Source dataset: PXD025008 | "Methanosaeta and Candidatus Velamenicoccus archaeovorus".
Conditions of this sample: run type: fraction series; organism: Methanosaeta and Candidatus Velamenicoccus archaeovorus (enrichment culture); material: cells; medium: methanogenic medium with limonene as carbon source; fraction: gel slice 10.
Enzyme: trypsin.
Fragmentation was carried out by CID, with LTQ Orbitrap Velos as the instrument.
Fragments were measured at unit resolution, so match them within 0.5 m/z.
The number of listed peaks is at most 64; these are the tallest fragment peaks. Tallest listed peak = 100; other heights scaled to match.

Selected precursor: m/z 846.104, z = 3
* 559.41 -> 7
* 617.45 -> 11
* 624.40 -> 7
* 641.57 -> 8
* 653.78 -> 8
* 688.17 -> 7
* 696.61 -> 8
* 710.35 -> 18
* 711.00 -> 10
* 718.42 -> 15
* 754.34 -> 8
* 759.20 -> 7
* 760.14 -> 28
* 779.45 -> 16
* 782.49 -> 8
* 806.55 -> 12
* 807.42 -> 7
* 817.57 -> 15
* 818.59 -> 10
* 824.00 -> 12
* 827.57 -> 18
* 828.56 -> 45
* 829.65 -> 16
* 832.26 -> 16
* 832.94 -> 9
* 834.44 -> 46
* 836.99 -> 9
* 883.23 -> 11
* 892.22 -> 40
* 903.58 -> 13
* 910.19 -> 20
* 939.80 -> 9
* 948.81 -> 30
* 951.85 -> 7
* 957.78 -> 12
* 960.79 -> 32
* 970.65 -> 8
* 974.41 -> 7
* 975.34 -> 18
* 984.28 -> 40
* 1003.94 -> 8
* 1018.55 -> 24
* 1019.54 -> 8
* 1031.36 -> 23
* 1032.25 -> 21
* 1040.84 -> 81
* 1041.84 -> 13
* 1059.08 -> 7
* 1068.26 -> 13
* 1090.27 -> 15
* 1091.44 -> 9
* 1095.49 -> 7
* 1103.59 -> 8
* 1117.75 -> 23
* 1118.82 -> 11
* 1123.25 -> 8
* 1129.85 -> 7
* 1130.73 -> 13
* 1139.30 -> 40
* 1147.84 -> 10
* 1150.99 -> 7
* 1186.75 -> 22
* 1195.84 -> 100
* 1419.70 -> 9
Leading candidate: GDANVLALTDAGHAIVDGQTSQAAIK
Probability correct: 99%
Elemental formula: C107H178N32O39
Monoisotopic mass: 2535.2929 Da
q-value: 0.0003
Neutral mass: 2535.290 Da
Peak assignments:
1195.84 b25++
1040.84 y21++
892.22 y18++
984.28 y20++
1139.30 b24++
960.79 b20++
948.81 y19++
760.14 b16++
1018.55 y10
1117.75 y11
1186.75 b25-H2O++
910.19 b19++
710.35 b15++
827.57 a9 or y25+++
1090.27 y22++
718.42 y7
817.57 b17++
903.58 y9
1068.26 b22++
1118.82 y11 M+1
617.45 y6
836.99 b18-H2O++
1419.70 b15
970.65 b10
1103.59 b23++
1003.94 b21++
754.34 b8
1019.54 y10 M+1
653.78 b14++
641.57 b7
624.40 b7-NH3
1059.08 b22-H2O++
559.41 y11++